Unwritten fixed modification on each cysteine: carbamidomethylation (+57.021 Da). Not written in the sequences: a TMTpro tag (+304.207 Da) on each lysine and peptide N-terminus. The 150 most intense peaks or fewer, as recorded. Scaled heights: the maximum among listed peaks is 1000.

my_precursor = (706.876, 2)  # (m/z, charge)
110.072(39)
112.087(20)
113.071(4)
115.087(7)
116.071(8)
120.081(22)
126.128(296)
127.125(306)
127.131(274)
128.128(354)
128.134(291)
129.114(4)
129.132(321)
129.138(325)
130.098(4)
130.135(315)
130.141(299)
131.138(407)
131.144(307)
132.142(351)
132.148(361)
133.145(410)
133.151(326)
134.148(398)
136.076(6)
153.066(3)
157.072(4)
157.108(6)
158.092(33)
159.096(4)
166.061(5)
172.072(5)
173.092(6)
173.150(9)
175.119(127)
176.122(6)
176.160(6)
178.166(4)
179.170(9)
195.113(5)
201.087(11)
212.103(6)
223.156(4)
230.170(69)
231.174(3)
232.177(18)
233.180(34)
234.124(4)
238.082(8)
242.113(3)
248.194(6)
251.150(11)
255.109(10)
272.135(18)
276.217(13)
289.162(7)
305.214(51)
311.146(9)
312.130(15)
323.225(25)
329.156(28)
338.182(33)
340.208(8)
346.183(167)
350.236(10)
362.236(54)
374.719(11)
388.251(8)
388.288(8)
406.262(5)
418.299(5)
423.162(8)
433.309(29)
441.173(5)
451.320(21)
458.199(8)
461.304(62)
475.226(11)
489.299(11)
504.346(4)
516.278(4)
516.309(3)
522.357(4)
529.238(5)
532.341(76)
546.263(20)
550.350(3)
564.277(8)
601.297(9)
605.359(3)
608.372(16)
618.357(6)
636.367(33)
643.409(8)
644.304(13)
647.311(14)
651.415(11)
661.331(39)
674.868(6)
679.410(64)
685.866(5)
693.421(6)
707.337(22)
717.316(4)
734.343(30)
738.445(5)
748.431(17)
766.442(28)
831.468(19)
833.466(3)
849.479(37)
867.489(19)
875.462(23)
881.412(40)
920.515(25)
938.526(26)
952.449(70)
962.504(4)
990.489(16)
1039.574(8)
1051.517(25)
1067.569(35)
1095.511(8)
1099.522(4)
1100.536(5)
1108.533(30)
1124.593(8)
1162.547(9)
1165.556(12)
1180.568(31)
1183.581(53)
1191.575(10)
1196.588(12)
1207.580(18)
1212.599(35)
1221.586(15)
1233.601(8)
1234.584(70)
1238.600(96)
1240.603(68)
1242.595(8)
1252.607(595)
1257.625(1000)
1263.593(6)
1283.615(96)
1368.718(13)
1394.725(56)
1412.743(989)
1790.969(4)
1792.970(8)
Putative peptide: GVAFSTAEGNR
Confidence: very strong, 99%
Intensity explained: 71%
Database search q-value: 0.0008
Precursor neutral mass: 1411.737 Da
Ions assigned:
- R-NH3 immonium, 112.09
- F immonium, 120.08
- tag reporter, 126.13
- tag reporter, 127.13
- tag reporter, 127.13
- tag reporter, 128.13
- tag reporter, 128.13
- R immonium, 129.11
- tag reporter, 129.13
- tag reporter, 129.14
- tag reporter, 130.14
- tag reporter, 130.14
- tag reporter, 131.14
- tag reporter, 131.14
- tag reporter, 132.14
- tag reporter, 132.15
- tag reporter, 133.15
- tag reporter, 133.15
- tag reporter, 134.15
- y1-H2O, 157.11
- y1-NH3, 158.09
- y1-NH3 M+1, 159.10
- y1, 175.12
- y1 M+1, 176.12
- y2-NH3, 272.14
- y2, 289.16
- tag ion, 305.21
- y3-NH3, 329.16
- y3, 346.18
- b1, 362.24
- a2, 433.31
- y4-NH3, 458.20
- b2, 461.30
- y4, 475.23
- a3, 504.35
- y5-NH3, 529.24
- b3, 532.34
- y5, 546.26
- y6, 647.31
- a4, 651.42
- b4, 679.41
- y7-NH3, 717.32
- y7, 734.34
- a5, 738.45
- b5-H2O, 748.43
- b5, 766.44
- b6-H2O, 849.48
- b6, 867.49
- y8, 881.41
- b7-H2O, 920.52
- b7, 938.53
- y9, 952.45
- a8, 1039.57
- y10, 1051.52
- b8, 1067.57
- b9, 1124.59
- parent, 1412.74

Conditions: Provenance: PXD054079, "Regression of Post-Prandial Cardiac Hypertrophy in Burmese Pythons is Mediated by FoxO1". Organism: Python bivittatus. Recorded for this sample: material: heart ventricle tissue; mixed: pooled feeding timepoints (TMT multiplex). Protease for the digest: trypsin. Instrument: Q Exactive HF-X. These are deconvoluted peaks, so an ion of higher charge, the precursor included, can appear at its 1+ m/z.